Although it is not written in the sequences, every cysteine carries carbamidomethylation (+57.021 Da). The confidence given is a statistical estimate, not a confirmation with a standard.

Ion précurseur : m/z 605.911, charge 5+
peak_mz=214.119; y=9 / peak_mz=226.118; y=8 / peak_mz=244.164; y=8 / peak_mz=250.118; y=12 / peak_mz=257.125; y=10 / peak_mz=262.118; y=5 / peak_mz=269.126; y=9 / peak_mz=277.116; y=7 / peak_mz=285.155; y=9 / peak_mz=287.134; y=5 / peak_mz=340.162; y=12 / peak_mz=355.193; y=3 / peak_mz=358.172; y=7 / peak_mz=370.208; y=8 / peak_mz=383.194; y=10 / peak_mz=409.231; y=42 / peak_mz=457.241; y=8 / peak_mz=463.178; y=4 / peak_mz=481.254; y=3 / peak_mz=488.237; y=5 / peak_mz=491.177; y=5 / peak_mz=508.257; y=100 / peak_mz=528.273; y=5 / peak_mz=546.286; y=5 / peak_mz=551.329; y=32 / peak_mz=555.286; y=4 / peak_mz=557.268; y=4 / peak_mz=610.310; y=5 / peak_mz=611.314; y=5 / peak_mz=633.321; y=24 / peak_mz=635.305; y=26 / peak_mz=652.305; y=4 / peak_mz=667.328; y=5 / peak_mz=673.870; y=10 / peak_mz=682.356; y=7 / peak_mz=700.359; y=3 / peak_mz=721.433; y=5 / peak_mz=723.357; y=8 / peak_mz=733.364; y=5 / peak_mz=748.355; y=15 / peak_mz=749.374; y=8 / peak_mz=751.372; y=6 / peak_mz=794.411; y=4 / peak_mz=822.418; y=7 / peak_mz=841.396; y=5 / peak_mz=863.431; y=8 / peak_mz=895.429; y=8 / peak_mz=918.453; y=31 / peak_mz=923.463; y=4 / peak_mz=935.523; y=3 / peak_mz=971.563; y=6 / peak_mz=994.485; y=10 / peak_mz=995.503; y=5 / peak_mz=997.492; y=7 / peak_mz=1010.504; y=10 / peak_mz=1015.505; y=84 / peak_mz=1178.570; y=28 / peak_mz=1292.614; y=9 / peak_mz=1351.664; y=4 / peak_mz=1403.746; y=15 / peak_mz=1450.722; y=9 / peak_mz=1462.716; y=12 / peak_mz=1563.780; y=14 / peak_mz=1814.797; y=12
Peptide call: NATAVATALEASHNVIAVNYPGLDSHPHR, 99%
Elemental formula: C131H205N41O42
Theoretical neutral mass: 3024.5166 Da
Intensity explained: 65%
Cleavages seen: 16 of 28
Protein match: cystathionine gamma-lyase (BJF96_g7760, A0A444RYF6)
Protein positions: 275-303
Measured neutral mass: 3024.519 Da
Order not shown by the fragments: N1-T3, T7-A8, L9-N14, A17-V18, G22-L23, P27-R29
Ion assignments: {"int NV": 214.119, "y6^3": 250.118, "b3-H2O": 269.126, "int AVN": 285.155, "b3": 287.134, "b4-H2O": 340.162, "b4": 358.172, "int PGLD": 383.194, "y3": 409.231, "b5": 457.241, "y13^3": 488.237, "y9^2": 508.257, "b6": 528.273, "y4": 546.286, "b13-H2O^2": 610.310, "b7-H2O": 611.314, "y5": 633.321, "b14-H2O^2": 667.328, "b8-H2O": 682.356, "b8": 700.359, "y13-NH3^2": 723.357, "y6": 748.355, "y8": 918.453, "b11-H2O": 995.503, "y9-H2O": 997.492, "y9": 1015.505, "y10": 1178.570, "y11": 1292.614, "b14": 1351.664, "b15": 1450.722, "y13": 1462.716}

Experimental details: This sample is of Verticillium dahliae JR2 origin. The sample: strain: JR2; material: mycelium; medium: simulated xylem medium; time: 2 days; extract: GFP pull-down eluate. Cleaved with trypsin. Analysis was carried out on Q Exactive HF. Peaks come from MaxQuant's processed lists, in which most multiply charged fragments are given as 1+.